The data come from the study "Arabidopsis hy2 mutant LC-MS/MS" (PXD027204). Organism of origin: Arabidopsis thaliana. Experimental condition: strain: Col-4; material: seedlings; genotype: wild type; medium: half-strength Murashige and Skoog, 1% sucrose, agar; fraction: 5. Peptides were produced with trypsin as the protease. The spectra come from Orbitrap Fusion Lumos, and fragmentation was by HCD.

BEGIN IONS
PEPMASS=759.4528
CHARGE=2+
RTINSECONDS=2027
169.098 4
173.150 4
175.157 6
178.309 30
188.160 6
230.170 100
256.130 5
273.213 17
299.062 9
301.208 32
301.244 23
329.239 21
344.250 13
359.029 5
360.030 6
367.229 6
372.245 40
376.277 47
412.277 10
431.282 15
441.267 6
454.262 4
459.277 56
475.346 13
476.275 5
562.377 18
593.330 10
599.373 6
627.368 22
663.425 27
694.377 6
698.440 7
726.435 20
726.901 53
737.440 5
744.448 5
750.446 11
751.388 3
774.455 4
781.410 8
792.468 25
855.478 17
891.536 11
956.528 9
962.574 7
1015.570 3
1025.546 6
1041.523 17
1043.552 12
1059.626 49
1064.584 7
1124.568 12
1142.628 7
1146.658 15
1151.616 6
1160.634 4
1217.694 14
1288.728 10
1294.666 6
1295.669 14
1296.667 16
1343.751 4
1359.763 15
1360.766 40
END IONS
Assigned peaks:
376.28	y1 +K[+229.1629]
475.35	y2 +V
562.38	y3 +S
663.43	y4 +T
792.47	y5 +E
891.54	y6 +V
962.57	y7 +A
1059.63	y8 +P
1146.66	y9 +S
1217.69	y10 +A
301.21	b1 +[+229.1629]-A
372.25	b2 +A
459.28	b3 +S
627.37	b5 +PA
726.44	b6 +V
855.48	b7 +E
956.53	b8 +T
1043.55	b9 +S
1142.63	b10 +V
774.46	y5-H2O
441.27	b3-H2O
1025.55	b9-H2O
273.21	a1
344.25	a2
431.28	a3
599.37	a5
698.44	a6
1015.57	a9
750.45	precursor-H2O 2+
169.10	int. PA
256.13	int. ASP
230.17	whole tag
Candidate peptides:
* [+229.1629]-AASPAVETSVK[+229.1629] | 99%
Calculated monoisotopic mass: 1516.8867 Da; Error: +2.9 ppm